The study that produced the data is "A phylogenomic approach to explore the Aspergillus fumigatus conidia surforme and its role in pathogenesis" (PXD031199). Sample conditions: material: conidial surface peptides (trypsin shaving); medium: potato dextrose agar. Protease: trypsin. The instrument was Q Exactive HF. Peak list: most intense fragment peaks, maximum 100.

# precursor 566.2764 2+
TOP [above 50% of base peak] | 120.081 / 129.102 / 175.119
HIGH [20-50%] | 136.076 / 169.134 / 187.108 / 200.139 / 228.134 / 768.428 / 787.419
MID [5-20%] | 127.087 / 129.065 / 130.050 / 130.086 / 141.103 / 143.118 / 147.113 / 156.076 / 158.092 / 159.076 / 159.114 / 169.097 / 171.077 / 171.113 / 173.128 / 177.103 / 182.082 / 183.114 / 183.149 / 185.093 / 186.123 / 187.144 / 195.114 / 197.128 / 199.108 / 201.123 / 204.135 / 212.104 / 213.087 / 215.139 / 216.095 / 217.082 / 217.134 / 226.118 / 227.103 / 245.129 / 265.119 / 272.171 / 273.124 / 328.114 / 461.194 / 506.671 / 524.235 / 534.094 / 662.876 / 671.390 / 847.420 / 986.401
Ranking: unassigned